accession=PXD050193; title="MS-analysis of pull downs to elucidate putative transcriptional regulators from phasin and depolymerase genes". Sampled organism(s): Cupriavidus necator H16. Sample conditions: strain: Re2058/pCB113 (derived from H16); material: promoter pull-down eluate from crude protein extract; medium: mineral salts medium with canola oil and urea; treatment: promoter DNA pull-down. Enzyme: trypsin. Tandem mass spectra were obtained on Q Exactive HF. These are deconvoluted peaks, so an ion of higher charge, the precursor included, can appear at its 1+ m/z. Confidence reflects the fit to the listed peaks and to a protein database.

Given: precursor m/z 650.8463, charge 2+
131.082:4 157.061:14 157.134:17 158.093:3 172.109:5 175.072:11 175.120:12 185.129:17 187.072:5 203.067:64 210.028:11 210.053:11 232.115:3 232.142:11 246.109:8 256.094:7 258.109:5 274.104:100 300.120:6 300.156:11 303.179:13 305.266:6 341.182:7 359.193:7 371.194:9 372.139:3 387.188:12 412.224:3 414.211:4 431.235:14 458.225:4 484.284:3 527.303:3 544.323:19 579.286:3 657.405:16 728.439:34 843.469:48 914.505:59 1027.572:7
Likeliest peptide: SDALADALLQAGR, 99%
PTMs: none | Elemental formula: C54H93N17O20 | Mass error: -0.2 ppm | Explained intensity: 85% | Source protein: Probable cytosol aminopeptidase (pepA, Q0K7F5) | Taxon: Cupriavidus necator | Precursor neutral mass: 1299.678 Da
Annotation: 175.120 [y1] | 232.142 [y2] | 303.179 [y3] | 431.235 [y4] | 544.323 [y5] | 657.405 [y6] | 728.439 [y7] | 843.469 [y8] | 914.505 [y9] | 203.067 [b2] | 274.104 [b3] | 387.188 [b4] | 458.225 [b5] | 158.093 [y1-NH3] | 414.211 [y4-NH3] | 256.094 [b3-H2O] | 175.072 [a2] | 246.109 [a3] | 359.193 [a4] | 157.134 [int AL-CO] | 185.129 [int AL] | 187.072 [int DA] | 258.109 [int ADA] | 300.156 [int DAL] | 371.194 [int DALA]